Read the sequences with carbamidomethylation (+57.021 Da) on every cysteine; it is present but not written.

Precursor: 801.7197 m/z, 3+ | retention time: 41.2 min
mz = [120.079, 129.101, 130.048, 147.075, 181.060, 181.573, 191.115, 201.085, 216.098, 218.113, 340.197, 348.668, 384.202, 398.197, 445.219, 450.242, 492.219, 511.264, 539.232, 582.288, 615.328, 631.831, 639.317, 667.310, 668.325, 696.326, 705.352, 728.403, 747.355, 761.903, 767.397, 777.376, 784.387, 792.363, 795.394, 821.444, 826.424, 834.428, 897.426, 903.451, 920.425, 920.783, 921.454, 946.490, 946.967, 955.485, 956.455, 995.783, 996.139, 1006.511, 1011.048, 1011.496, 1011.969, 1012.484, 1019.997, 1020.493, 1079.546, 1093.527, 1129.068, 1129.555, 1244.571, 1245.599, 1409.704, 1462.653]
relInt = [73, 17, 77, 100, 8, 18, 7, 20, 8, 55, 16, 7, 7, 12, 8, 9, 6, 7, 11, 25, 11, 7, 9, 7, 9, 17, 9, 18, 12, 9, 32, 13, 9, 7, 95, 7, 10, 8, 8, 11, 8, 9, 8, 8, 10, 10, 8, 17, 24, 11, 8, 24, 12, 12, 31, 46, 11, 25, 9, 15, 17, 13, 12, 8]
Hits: {"AGKGMHGGVPGGKQFIENGSEFAQ": 0.99}
Elemental formula: C104H159N31O33S
Precursor error: -2.7 ppm
Bonds covered: 12 of 23
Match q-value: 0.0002
Neutral mass: 2402.137 Da
Residues whose order the peaks leave open: A1-M5, P10-Q14, N18-S20
Assigned peaks:
120.079	b3-18^2
130.048	y1-17
147.075	y1
201.085	y2-17
218.113	y2
340.197	int(PGGK)
348.668	b8^2
398.197	b9^2
445.219	b5
582.288	b6
615.328	int(PGGKQF)
631.831	b14^2
696.326	b8
705.352	b15^2
747.355	y14-18^2
761.903	b16^2
767.397	a9
777.376	b9-18
795.394	b9
826.424	b17^2
903.451	b19-17^2
946.967	b20-17^2
955.485	b20^2
1011.496	b21-17^2
1019.997	b21^2
1020.493	b21^2 iso1
1093.527	b22^2
1129.555	y22-17^2
1245.599	b14-17
1409.704	b15

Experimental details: Organism of origin: Homo sapiens. Conditions of this sample: material: tear fluid; extract: endogenous peptides (10 kDa filtrate). No digest: the peptides were measured without adding a protease. Peptides were fragmented with HCD and the spectra were recorded on Orbitrap Eclipse.